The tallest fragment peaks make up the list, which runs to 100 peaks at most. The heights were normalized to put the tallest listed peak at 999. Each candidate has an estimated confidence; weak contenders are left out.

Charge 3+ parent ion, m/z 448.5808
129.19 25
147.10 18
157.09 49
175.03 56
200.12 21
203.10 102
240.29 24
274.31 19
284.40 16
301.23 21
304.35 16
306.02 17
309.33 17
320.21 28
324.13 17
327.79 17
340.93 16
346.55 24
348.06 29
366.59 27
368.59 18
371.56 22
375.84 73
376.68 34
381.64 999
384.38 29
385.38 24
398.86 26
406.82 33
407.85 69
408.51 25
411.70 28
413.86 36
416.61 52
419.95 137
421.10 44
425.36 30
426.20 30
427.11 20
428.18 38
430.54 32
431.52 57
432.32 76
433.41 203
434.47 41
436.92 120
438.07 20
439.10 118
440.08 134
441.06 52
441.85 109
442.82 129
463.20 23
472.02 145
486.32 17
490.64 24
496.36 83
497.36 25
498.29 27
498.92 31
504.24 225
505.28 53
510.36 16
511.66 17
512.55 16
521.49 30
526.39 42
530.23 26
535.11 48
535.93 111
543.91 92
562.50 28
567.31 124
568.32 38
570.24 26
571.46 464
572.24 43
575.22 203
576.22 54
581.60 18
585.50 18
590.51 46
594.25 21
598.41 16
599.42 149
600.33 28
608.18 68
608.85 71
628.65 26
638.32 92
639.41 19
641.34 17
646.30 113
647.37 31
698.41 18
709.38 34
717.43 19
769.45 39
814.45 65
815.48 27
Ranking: {"SDAKKPAAAASAQK": "99%"}
Precursor error: +0.1 ppm | Share of listed intensity explained: 51% | Cleavages seen: 9 of 13 | From protein: Large ribosomal subunit protein eL22 (BEMITA_LOCUS810, A0A9N9ZZU3) | Protein positions: 189-202 | Order not fixed by the main ion series: S1-D2, P6-A7, S11-Q13
Interpreted peaks:
175.03: a2+
203.10: b2+
381.64: y12+++
433.41: y4+
434.47: y4+ 13C
442.82: p-H2O+++
472.02: y10++
504.24: y5+
505.28: y5+ 13C
530.23: b5+
535.93: y11++
571.46: y12++
575.22: y6+
576.22: y6+ 13C
599.42: b13++
646.30: y7+
647.37: y7+ 13C
769.45: b8+
814.45: y9+
815.48: y9+ 13C

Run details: Biological source: Bemisia tabaci. Sample details: material: whole adult insects; medium: cotton seedlings. The protease used was trypsin. The mass spectrometer was LTQ Orbitrap Velos. Fragment tolerance: 0.5 m/z.